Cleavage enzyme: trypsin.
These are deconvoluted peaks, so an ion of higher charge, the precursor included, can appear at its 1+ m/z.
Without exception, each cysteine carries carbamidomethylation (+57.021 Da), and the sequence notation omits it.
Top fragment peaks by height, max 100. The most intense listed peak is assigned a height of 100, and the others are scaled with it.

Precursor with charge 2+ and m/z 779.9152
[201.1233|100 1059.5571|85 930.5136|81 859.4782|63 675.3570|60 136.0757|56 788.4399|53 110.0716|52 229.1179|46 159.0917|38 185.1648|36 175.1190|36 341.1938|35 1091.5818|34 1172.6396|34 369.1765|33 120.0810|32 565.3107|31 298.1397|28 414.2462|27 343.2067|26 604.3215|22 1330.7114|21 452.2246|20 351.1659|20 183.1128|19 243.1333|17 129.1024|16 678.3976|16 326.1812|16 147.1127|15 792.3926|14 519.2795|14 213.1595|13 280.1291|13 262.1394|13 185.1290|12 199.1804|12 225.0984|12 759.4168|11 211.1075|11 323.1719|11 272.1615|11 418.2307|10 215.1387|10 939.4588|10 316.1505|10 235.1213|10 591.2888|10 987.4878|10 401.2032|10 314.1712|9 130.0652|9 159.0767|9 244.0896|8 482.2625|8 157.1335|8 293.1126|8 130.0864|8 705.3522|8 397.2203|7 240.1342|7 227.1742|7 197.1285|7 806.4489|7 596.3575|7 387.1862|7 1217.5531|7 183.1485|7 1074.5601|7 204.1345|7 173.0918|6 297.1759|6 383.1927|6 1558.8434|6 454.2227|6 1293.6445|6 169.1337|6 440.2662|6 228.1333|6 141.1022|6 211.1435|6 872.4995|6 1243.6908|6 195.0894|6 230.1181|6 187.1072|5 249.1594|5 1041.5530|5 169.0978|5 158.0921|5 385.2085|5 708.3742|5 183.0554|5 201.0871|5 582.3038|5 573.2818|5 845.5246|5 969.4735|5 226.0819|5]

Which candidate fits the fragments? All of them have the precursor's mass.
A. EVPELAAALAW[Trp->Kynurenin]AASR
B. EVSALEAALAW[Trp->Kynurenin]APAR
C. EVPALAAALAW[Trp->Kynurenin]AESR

B - EVSALEAALAW[Trp->Kynurenin]APAR. The b and y ions that match come to 3 for A, 14 for B and 3 for C.

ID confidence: 90%
Identified fragments: 175.1190 -> y1, 343.2067 -> y3, 414.2462 -> y4, 604.3215 -> y5, 675.3570 -> y6, 788.4399 -> y7, 859.4782 -> y8, 930.5136 -> y9, 1059.5571 -> y10, 1172.6396 -> y11, 1330.7114 -> y13, 229.1179 -> b2, 316.1505 -> b3, 387.1862 -> b4, 158.0921 -> y1-NH3, 326.1812 -> y3-NH3, 397.2203 -> y4-NH3, 1041.5530 -> y10-H2O, 211.1075 -> b2-H2O, 298.1397 -> b3-H2O, 369.1765 -> b4-H2O, 482.2625 -> b5-H2O, 201.1233 -> a2, 141.1022 -> int AP-CO, 157.1335 -> int AL-CO, 159.0767 -> int SA, 169.0978 -> int AP, 173.0918 -> int EA-CO, 185.1290 -> int AL, 187.1072 -> int VS, 201.0871 -> int EA, 215.1387 -> int LE-CO, 240.1342 -> int APA, 243.1333 -> int LE, 272.1615 -> int SAL, 314.1712 -> int ALE, 385.2085 -> int ALEA, 401.2032 -> int SALE, 159.0917 -> imm. W